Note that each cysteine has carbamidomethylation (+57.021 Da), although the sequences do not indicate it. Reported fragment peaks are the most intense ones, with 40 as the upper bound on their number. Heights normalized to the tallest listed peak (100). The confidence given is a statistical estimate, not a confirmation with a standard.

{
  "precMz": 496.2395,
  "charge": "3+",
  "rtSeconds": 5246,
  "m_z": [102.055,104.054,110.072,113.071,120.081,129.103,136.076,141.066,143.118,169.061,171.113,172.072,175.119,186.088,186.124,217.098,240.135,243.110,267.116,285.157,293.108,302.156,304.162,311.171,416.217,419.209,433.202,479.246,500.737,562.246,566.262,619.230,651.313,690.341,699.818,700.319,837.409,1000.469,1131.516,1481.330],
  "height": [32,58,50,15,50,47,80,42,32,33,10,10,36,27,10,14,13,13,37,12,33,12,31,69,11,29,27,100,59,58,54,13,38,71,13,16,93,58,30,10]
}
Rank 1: ANGLMYFKEEER
Reliability: 99%
Modified residues: none
Calculated mass: 1485.6922 Da
Error: +3.0 ppm
Matched intensity: 68%
Bond coverage: 10 of 11
Taxon: Homo sapiens
Order not fixed by the main ion series: A1-N2
Labelled peaks: 102.055 [imm E] | 104.054 [imm M] | 120.081 [imm F] | 136.076 [imm Y] | 143.118 [int. GL-CO] | 169.061 [b2-NH3] | 171.113 [int. GL] | 172.072 [int. NG] | 175.119 [y1] | 186.088 [b2] | 243.110 [b3] | 285.157 [int. NGL] | 302.156 [int. GLM] | 304.162 [y2] | 419.209 [y6²⁺] | 433.202 [y3] | 500.737 [y7²⁺] | 562.246 [y4] | 566.262 [y8²⁺] | 651.313 [y10²⁺] | 690.341 [y5] | 699.818 [y11-NH3²⁺] | 700.319 [y11-NH3²⁺ iso1] | 837.409 [y6] | 1000.469 [y7] | 1131.516 [y8]

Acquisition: The sample was prepared from Homo sapiens. The sample: material: cultured cells; method: SILAC triplex (light, medium, heavy), Q Exactive HCD DDA; mixed cell types: embryonic stem cells, embryonic stem cell-derived MSC, bone marrow-derived MSC; extract: nuclear protein fraction; fraction: 3. Digest: trypsin. Peptides were fragmented with HCD.